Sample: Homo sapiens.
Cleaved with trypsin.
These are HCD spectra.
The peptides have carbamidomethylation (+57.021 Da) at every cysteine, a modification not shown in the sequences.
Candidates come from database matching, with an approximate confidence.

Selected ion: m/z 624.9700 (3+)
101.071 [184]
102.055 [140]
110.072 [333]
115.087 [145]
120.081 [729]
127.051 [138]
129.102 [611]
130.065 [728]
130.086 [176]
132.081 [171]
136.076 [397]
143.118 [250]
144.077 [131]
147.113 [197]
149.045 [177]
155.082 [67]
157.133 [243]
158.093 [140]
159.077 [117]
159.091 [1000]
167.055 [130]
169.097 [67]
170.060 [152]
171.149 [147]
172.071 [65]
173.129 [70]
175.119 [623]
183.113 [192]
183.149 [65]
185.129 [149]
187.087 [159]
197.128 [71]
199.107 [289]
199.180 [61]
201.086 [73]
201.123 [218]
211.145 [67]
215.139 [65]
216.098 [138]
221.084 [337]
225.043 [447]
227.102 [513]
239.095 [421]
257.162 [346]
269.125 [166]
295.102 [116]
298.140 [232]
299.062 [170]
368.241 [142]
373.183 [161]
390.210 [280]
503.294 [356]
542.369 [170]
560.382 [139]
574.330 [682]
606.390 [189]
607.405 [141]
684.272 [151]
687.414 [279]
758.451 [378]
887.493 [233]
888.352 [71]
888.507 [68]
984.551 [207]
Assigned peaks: [(175.119, "y1"), (390.210, "y3"), (503.294, "y4"), (574.330, "y5"), (687.414, "y6"), (758.451, "y7"), (887.493, "y8"), (984.551, "y9"), (373.183, "y3-NH3"), (269.125, "b3-H2O"), (684.272, "b7-H2O"), (101.071, "a1"), (158.093, "a2"), (298.140, "internal-PEA"), (102.055, "imm(E)"), (159.091, "imm(W)")]
Suggested sequence: QGTWGGDWPEALAISQR as its M+1 isotope - good
Modifications: none; Chemical formula: C83H122N24O26; Share of listed intensity explained: 34%; Cleavages seen: 8 of 16; Protein match: IgG receptor FcRn large subunit p51 (FCGRT, P55899); Species: Homo sapiens; Order not shown by the fragments: Q1-W8, S15-Q16